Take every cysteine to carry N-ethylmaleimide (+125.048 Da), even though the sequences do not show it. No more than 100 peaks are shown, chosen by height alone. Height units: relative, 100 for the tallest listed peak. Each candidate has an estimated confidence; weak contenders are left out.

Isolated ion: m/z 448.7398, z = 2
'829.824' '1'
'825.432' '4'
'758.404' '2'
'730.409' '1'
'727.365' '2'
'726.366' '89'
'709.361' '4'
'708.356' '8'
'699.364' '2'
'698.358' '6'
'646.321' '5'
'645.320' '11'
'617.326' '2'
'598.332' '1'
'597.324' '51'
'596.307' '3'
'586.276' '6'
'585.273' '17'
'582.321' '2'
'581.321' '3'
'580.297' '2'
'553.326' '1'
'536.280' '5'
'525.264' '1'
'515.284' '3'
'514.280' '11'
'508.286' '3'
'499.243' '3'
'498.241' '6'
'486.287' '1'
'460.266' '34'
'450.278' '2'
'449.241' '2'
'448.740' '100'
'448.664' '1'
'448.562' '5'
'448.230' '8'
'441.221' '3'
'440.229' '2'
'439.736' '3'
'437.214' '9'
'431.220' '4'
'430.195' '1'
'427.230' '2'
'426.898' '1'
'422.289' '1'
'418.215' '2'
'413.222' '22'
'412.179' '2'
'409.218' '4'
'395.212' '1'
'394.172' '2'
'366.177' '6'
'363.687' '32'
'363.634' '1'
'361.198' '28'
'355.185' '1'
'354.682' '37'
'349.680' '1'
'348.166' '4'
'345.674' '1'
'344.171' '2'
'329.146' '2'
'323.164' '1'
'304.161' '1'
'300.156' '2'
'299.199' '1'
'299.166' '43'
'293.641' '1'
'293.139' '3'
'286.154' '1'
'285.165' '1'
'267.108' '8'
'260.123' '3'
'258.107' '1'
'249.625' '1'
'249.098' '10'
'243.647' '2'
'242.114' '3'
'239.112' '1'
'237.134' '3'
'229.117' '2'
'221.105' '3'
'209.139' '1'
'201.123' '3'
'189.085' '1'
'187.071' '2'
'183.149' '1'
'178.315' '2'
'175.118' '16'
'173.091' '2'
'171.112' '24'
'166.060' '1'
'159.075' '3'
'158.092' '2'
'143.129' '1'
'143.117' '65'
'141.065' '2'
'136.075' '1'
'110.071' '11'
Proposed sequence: AVEHVWR (prob. 99%)
Calculated mass: 895.4664 Da
Explained intensity: 80%
Bonds covered: 6 of 6
Order taken from the database: none
Explained peaks: 110.071: imm(H); 143.117: a2; 158.092: y1-NH3; 171.112: b2; 175.118: y1; 201.123: int(VE-CO); 209.139: int(HV-CO); 229.117: int(VE); 237.134: int(HV); 239.112: int(EH-CO); 249.098: int(EH-H2O); 267.108: int(EH); 286.154: int(VW); 299.166: y4^2+; 300.156: b3; 344.171: y2-NH3; 348.166: int(VEH-H2O); 354.682: y5-H2O^2+; 355.185: y5-H2O^2+ isotope; 361.198: y2; 363.687: y5^2+; 366.177: int(VEH); 409.218: a4; 413.222: y6^2+; 437.214: b4; 439.736: precursor-H2O^2+; 440.229: precursor-NH3^2+; 448.740: precursor^2+; 449.241: precursor^2+ isotope; 460.266: y3; 508.286: a5; 536.280: b5; 580.297: y4-NH3; 597.324: y4; 598.332: y4 isotope; 708.356: y5-H2O; 709.361: y5-H2O isotope; 726.366: y5; 727.365: y5 isotope; 825.432: y6
Likely interfering peptide: M(+15.99)RPLMLSGHER, 3+, precursor 448.23. Ions: 304.161: y2; 441.221: y3; 498.241: y4; 514.280: b4; 585.273: y5; 645.320: b5; 698.358: y6; 758.404: b6

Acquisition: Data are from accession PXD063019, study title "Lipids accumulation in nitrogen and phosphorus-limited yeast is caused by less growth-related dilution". Species listed for the study: Yarrowia lipolytica and Rhodotorula toruloides. Experimental condition: strain: IFO0880; material: cells; method: label-free data-dependent acquisition, Orbitrap Fusion Lumos. Proteins were subjected to digestion with trypsin. The data were collected using HCD fragmentation.